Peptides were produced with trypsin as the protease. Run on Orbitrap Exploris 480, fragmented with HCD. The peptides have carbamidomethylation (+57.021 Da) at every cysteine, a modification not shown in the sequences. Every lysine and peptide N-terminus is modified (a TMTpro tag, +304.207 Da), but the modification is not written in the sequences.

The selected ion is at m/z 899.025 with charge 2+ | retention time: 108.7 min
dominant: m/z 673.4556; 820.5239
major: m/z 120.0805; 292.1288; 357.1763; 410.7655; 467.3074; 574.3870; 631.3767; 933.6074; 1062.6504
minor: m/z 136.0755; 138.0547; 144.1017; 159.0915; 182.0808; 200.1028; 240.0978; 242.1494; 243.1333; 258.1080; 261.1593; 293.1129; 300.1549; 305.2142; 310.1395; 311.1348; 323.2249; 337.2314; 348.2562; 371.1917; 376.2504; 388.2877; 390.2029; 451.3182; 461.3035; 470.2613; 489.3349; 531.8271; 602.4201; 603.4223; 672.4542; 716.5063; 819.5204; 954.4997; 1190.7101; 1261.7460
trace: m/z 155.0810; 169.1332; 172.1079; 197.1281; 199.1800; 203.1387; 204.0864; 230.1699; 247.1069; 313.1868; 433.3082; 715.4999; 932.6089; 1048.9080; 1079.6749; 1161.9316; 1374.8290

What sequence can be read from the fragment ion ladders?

At charge 2+, a precursor m/z of 899.025 gives a neutral mass of 1796.035 Da.

The b ladder begins at 1.007 (a proton) and is read from the N-terminus:
b? 461.3035: +460.2962 = a gap that fits R, or G + V, after taking off the terminal +304.21 (order open)
b? 574.3870: +113.0835 = L/I
b? 673.4556: +99.0686 = V
b? 820.5239: +147.0683 = F
b? 933.6074: +113.0835 = L/I
b? 1062.6504: +129.0430 = E
b? 1190.7101: +128.0597 = Q
b? 1261.7460: +71.0359 = A
b? 1374.8290: +113.0830 = L/I
Last b -> MH+ - H2O (whole peptide): 404.20 = residues left unassigned

The steps fix (460.2962 Da)LVFLEQAL(404.20 Da), where a mass stands for residues that they leave open. Each L may be isoleucine.

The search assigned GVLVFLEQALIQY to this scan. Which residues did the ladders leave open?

460.2962 = [TMTpro]-GV (calculated 460.297)
404.20 = IQY (calculated 404.206)
The peptide's calculated mass is 1796.041 Da.

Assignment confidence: 0.99
Interpreted peaks: 120.08 (immonium F); 136.08 (immonium Y); 172.11 (int QA-CO); 182.08 (y1); 200.10 (int QA); 240.10 (int EQ-H2O); 242.15 (int IQ); 243.13 (int LE); 258.11 (int EQ); 261.16 (int FL); 292.13 (y2-H2O); 293.11 (y2-NH3); 305.21 (intact tag); 310.14 (y2); 313.19 (int QAL); 371.19 (int LEQ); 390.20 (int FLE); 433.31 (a2); 461.30 (b2); 574.39 (b3); 673.46 (b4); 820.52 (b5); 933.61 (b6); 1062.65 (b7); 1190.71 (b8); 1261.75 (b9); 1374.83 (b10)